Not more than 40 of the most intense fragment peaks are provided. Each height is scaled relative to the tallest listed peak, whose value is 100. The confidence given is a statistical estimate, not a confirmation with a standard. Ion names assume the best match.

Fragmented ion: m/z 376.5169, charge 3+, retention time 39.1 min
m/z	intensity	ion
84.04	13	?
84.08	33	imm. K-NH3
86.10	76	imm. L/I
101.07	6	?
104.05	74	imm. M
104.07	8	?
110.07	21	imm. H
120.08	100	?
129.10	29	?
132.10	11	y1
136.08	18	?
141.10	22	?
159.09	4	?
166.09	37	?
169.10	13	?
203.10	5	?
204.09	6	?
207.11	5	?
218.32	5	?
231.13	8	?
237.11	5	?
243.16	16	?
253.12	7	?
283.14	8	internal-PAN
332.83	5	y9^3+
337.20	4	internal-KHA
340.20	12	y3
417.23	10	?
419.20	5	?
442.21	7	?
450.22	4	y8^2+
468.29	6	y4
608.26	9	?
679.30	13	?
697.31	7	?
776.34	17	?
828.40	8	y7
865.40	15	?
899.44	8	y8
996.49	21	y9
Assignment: MPANMDKHAL
Confidence: 99%
Also possible: -
Mods: none
Precursor mass error: +2.2 ppm
Explained intensity: 43%
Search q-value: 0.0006
Protein: Cytosolic purine 5'-nucleotidase (NT5C2, P49902)
Measured neutral mass: 1126.529 Da

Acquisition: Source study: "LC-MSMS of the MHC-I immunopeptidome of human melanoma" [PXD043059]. The specimen is from Homo sapiens. Experimental condition: extract: MHC class I immunoprecipitated peptides. The experiment did not involve protease digestion of the sample. Measured on orbitrap.